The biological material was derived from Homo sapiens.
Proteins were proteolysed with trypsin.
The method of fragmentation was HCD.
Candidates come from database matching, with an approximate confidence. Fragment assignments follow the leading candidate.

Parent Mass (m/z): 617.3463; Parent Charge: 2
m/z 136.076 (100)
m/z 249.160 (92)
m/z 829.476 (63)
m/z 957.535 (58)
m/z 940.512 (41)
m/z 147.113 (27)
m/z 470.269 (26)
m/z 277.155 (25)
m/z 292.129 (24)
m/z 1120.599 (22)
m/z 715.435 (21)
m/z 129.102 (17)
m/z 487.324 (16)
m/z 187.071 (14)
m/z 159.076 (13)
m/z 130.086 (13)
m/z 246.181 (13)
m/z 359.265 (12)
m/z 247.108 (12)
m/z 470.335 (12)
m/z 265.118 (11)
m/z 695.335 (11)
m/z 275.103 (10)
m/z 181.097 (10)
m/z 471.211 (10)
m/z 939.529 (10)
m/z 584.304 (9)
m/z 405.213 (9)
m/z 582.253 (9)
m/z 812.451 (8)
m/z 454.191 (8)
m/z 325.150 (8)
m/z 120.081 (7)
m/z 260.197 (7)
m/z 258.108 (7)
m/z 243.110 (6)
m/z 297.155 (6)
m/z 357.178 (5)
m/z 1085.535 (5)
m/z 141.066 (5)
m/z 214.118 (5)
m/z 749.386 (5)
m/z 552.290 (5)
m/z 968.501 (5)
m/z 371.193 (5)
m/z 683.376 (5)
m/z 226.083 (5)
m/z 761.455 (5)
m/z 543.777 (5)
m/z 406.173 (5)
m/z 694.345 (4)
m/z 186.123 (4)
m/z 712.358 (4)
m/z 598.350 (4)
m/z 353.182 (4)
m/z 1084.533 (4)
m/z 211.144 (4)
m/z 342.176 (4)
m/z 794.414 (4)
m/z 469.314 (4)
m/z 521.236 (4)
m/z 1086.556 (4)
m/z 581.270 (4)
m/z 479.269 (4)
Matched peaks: {"y1": 147.113, "y2": 246.181, "y3": 359.265, "y4": 487.324, "y6": 715.435, "y7": 829.476, "y8": 957.535, "y8++": 479.269, "y9": 1120.599, "b2": 277.155, "b3": 405.213, "y1-H2O": 129.102, "y1-NH3": 130.086, "y4-H2O": 469.314, "y5-H2O": 598.350, "y7-NH3": 812.451, "y8-H2O": 939.529, "y8-NH3": 940.512, "y8-H2O++": 470.269, "y9-NH3++": 552.290, "a2": 249.160, "internal-NV-CO": 186.123, "internal-NV": 214.118, "internal-QN": 243.110, "internal-EQ": 258.108, "internal-YQ": 292.129, "internal-QNV": 342.176, "internal-EQL-H2O": 353.182, "internal-VEQ": 357.178, "internal-EQL": 371.193, "internal-YQN": 406.173, "Imm-Y": 136.076}
Proposed peptide: IYQNVEQLVK
Confidence: almost certain, 99%
Chemical formula: C56H92N14O17
Share of listed intensity explained: 74%
Order taken from the database: V5-E6